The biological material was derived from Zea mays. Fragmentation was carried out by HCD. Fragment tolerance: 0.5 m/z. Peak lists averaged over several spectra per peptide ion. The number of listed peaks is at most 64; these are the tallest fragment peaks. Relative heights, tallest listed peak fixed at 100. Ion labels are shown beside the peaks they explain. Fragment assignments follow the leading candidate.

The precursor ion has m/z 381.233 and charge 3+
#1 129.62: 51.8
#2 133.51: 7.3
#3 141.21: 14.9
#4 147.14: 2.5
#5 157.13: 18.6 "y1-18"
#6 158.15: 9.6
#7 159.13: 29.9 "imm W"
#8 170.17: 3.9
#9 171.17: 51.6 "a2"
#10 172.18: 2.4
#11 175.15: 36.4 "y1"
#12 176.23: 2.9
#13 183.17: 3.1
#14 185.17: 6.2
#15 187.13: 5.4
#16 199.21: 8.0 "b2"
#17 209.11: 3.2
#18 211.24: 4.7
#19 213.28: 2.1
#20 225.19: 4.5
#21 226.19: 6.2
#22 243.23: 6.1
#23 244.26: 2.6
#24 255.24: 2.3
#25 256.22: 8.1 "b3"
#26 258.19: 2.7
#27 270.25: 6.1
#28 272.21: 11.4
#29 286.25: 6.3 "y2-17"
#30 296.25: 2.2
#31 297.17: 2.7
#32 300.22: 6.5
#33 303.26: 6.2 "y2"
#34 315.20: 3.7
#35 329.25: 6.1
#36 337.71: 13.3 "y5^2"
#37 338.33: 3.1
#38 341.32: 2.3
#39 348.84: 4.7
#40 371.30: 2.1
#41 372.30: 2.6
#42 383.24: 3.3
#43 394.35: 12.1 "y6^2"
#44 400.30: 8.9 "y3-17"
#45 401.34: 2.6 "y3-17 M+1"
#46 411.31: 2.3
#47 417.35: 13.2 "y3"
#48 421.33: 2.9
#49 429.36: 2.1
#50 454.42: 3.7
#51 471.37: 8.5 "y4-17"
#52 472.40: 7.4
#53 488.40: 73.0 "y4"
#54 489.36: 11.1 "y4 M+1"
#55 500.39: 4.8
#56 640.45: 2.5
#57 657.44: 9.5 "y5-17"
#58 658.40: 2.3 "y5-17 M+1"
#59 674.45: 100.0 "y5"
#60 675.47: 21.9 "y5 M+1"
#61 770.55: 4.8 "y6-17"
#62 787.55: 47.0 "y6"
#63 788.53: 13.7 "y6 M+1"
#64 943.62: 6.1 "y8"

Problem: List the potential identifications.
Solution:
  VVGVLWANKR | 99%

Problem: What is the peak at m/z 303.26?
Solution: The peak at m/z 303.26 comes from y2, that is, the last 2 residues (KR), charge 1+.

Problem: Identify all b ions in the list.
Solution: b2 and b3.

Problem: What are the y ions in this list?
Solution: y1, y2, y3, y4, y5, y6 and y8.

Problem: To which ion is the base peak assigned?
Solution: m/z 674.45 corresponds to y5, i.e. the last 5 residues (WANKR), charge 1+.